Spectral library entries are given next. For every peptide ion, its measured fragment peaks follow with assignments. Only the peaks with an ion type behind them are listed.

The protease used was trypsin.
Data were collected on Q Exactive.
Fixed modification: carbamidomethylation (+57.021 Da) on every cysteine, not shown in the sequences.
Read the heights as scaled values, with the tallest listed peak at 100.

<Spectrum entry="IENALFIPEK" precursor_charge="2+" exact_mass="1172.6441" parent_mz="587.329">
<mz_values>102.054 120.081 129.102 130.086 147.112 157.133 158.092 185.127 186.087 199.107 215.138 226.081 227.102 233.164 243.133 244.092 258.143 261.158 276.154 297.119 299.171 315.129 332.195 355.195 357.177 373.207 400.218 410.204 411.188 428.213 446.238 486.291 522.267 633.357 746.444 931.520</mz_values>
<intensity_values>8 19 14 10 17 3 7 3 7 8 39 4 18 5 22 5 7 6 7 4 27 8 5 4 8 100 1 5 4 6 14 11 1 4 1 7</intensity_values>
<ion>"Imm-E" "Imm-F" "y1-H2O" "y1-NH3" "y1" "AL-CO internal" "NA-CO internal" "AL internal" "NA internal" "PE-CO internal" "a2" "EN-H2O internal" "PE internal" "LF-CO internal" "b2" "EN internal" "y2-H2O" "LF internal" "y2" "ENA-H2O internal" "NAL internal" "ENA internal" "ALF internal" "y3-H2O" "b3" "y3" "a4" "b4-H2O" "b4-NH3" "b4" "NALF internal" "y4" "y9-NH3^2" "y5" "y6" "y8"</ion>
</Spectrum>
Match probability: 0.99

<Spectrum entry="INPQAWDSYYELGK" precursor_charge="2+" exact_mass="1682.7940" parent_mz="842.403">
<mz_values>101.071 102.055 129.102 130.086 136.075 147.112 159.091 172.108 186.123 198.123 200.103 200.139 204.134 211.107 226.118 228.135 251.102 293.113 297.155 302.113 317.218 414.162 428.249 436.219 446.259 456.178 507.256 529.187 598.259 609.321 685.293 772.384 859.417 974.444 1160.521 1231.556</mz_values>
<intensity_values>12 5 29 12 46 24 16 4 12 28 5 4 52 11 100 21 5 10 60 4 29 4 7 4 14 5 4 4 10 19 4 7 28 38 22 49</intensity_values>
<ion>"Imm-Q" "Imm-E" "y1-H2O" "y1-NH3" "Imm-Y" "y1" "Imm-W" "QA-CO internal" "y2-H2O" "PQ-CO internal" "QA internal" "a2" "y2" "b2-NH3" "PQ internal" "b2" "SY internal" "YE internal" "PQA internal" "WD internal" "y3" "SYY internal" "y4-H2O" "b4-NH3" "y4" "YYE internal" "b5-NH3" "DSYY internal" "PQAWD internal" "y5" "PQAWDS internal" "y6" "y7" "y8" "y9" "y10"</ion>
</Spectrum>
Match probability: 0.99

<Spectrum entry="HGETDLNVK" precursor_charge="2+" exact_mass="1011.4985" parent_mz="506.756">
<mz_values>110.071 129.102 130.086 147.112 187.071 195.088 246.181 324.127 360.225 522.192 540.204 625.288 653.286 767.326</mz_values>
<intensity_values>100 44 27 35 3 15 3 6 11 9 39 8 24 25</intensity_values>
<ion>"Imm-H" "y1-H2O" "y1-NH3" "y1" "GE internal" "b2" "y2" "b3" "y3" "b5-H2O" "b5" "a6" "b6" "b7"</ion>
</Spectrum>
Match probability: 0.99

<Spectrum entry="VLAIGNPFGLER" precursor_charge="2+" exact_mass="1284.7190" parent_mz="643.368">
<mz_values>102.055 120.081 143.118 157.134 158.092 171.113 172.071 175.119 185.129 185.165 213.160 242.151 284.197 302.151 304.164 359.700 474.265 621.331 701.357 718.387 832.426 889.451 1002.541 1073.580</mz_values>
<intensity_values>3 35 36 21 2 21 2 20 15 62 82 8 34 3 3 5 9 4 6 65 16 100 22 52</intensity_values>
<ion>"Imm-E" "Imm-F" "IG-CO internal" "LA-CO internal" "y1-NH3" "IG internal" "GN internal" "y1" "LA internal" "a2" "b2" "AIG internal" "b3" "PFG internal" "y2" "y6^2" "y4" "y5" "y6-NH3" "y6" "y7" "y8" "y9" "y10"</ion>
</Spectrum>
Match probability: 0.95

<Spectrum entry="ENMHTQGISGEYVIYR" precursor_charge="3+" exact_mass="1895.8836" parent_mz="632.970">
<mz_values>136.076 175.119 274.104 321.156 338.183 451.267 494.183 512.194 550.336 595.227 613.245 713.399 723.289 741.298 780.309 798.321 824.428 842.444 882.441 893.393 899.465 968.486 986.496 1184.498</mz_values>
<intensity_values>22 12 7 10 14 40 6 5 42 11 6 77 12 5 33 32 6 17 69 8 39 6 100 7</intensity_values>
<ion>"Imm-Y" "y1" "SGE internal" "y2-NH3" "y2" "y3" "b4-H2O" "b4" "y4" "b5-H2O" "b5" "y5" "b6-H2O" "b6" "b7-H2O" "b7" "y6-H2O" "y6" "y7-NH3" "b8-H2O" "y7" "y8-H2O" "y8" "b11"</ion>
</Spectrum>
Match probability: 0.99

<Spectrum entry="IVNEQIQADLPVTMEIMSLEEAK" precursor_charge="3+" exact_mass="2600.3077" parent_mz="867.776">
<mz_values>104.053 129.102 130.085 147.113 169.133 185.164 197.128 201.123 213.158 218.150 242.148 244.091 329.183 362.136 372.150 456.245 476.231 584.301 676.343 697.387 807.382 920.466 1011.504 1049.500 1124.580</mz_values>
<intensity_values>28 29 15 18 100 18 29 24 13 24 18 27 15 19 17 17 25 68 70 25 93 39 39 30 25</intensity_values>
<ion>"Imm-M" "y1-H2O" "y1-NH3" "y1" "PV-CO internal" "a2" "PV internal" "y2-NH3" "b2" "y2" "QI internal" "NE internal" "y3-H2O" "TME internal" "NEQ internal" "b4" "y4" "b5" "y6" "b6" "y7" "y8" "b9" "y9" "b10"</ion>
</Spectrum>
Match probability: 0.99